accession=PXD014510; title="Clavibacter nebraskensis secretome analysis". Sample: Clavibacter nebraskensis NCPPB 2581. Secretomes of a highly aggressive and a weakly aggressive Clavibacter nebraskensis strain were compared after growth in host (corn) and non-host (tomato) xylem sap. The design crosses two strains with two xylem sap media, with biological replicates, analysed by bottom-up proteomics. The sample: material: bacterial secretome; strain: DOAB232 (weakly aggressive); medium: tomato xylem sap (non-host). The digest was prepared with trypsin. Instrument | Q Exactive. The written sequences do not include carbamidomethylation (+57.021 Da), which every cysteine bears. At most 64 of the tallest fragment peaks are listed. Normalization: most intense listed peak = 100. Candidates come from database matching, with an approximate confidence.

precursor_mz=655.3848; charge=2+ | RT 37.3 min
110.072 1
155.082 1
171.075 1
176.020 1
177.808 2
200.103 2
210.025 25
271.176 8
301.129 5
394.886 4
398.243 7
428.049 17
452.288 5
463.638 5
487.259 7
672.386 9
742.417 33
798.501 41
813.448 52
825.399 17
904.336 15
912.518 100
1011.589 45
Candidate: AAGVVVAAALSPQR
ID confidence: good, 90%
Modified residues: none
Monoisotopic mass: 1308.7514 Da
Precursor error: +2.8 ppm
Share of listed intensity explained: 61%
Cleavages seen: 6 of 13
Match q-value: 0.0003
Protein: Inosine 5'-monophosphate dehydrogenase (guaB1, A0AAI9EL72)
Protein's organism: Clavibacter nebraskensis
Residues the ladder does not order: A1-G3, A8-L10, S11-R14
Explained peaks: 200.103 -> b3, 398.243 -> b5, 487.259 -> y4, 742.417 -> y7, 813.448 -> y8, 912.518 -> y9, 1011.589 -> y10